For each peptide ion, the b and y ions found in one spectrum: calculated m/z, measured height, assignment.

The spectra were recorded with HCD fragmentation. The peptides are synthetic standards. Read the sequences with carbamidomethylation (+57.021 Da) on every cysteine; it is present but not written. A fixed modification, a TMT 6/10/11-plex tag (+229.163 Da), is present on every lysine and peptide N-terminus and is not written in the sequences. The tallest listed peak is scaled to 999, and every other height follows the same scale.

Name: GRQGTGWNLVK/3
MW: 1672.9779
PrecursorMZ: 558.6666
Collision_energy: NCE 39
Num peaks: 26
222.150 110 b2 2+
286.179 30 b3 2+
287.192 20 b1
314.690 20 b4 2+
365.214 30 b5 2+
376.276 999 y1
393.725 110 b6 2+
443.293 50 b2
475.344 789 y2
486.764 130 b7 2+
543.786 859 b8 2+
552.324 10 y8 2+
588.428 270 y3
600.328 260 b9 2+
628.373 10 b4
649.862 100 b10 2+
702.471 170 y4
729.421 10 b5
786.442 50 b6
888.550 20 y5
945.572 40 y6
972.521 30 b7
1086.564 60 b8
1103.641 10 y8
1199.648 20 b9
1298.717 10 b10

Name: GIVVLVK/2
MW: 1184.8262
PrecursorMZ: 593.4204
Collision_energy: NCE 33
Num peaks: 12
287.192 270 b1
376.276 999 y1
400.276 849 b2
475.344 549 y2
499.344 849 b3
588.428 869 y3
598.413 889 b4
687.497 739 y4
711.497 579 b5
786.565 619 y5
810.565 340 b6
899.649 130 y6

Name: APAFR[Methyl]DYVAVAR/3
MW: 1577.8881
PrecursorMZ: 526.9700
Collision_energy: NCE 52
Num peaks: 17
175.119 999 y1
246.156 160 y2
301.207 929 b1
345.224 90 y3
393.745 20 b5 2+
398.260 210 b2
416.262 280 y4
451.258 500 b6 2+
469.297 490 b3
482.272 50 y8 2+
515.330 160 y5
532.790 130 b7 2+
582.324 60 b8 2+
616.366 150 b4
617.843 10 b9 2+
678.393 280 y6
793.420 130 y7

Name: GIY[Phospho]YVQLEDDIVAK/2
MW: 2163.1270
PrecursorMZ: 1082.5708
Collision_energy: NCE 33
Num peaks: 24
287.192 270 b1
376.276 999 y1
400.276 400 b2
447.313 949 y2
546.381 470 y3
643.305 300 b3
659.465 659 y4
774.492 420 y5
806.369 370 b4
889.519 240 y6
905.437 619 b5
1018.562 360 y7
1131.646 290 y8
1146.580 260 b7
1259.704 280 y9
1275.622 210 b8
1358.773 160 y10
1390.649 220 b9
1505.676 360 b10
1521.836 80 y11
1618.760 130 b11
1717.829 200 b12
1764.866 60 y12
1788.866 100 b13